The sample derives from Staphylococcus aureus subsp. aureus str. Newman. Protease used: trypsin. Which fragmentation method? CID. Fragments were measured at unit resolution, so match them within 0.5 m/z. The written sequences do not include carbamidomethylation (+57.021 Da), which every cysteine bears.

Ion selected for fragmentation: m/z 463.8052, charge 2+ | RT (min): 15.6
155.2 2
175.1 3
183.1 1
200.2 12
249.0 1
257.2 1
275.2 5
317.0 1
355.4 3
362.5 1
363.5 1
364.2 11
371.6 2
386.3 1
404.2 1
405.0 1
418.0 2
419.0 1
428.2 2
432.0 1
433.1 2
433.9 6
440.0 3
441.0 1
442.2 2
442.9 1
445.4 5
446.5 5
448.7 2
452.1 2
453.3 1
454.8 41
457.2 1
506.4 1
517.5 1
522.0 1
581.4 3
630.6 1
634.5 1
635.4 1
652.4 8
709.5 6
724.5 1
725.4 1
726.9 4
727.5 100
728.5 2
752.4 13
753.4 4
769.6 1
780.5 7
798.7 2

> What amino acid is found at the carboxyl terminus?
That is lysine (K).

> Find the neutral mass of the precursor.
925.596 Da, found by subtracting 1.00728 from the m/z and multiplying the difference by 2.

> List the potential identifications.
{"AKPLLEKK": "very high"}

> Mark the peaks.
b2 = 200.2, y2 = 275.2, y6-H2O^2+ = 355.4, y6^2+ = 364.2, parent-H2O^2+ = 454.8, b6 = 652.4, y6-H2O = 709.5, y6 = 727.5, y6 iso1 = 728.5, a7 = 752.4, b7 = 780.5

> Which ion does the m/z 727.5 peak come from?
The peak at m/z 727.5 comes from y6, that is, the last 6 residues (PLLEKK), charge 1+.

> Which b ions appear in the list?
b2, b6 and b7.

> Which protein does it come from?
Lipoprotein (NWMN_0782, A0A0H3K6X5), residues 49 to 56.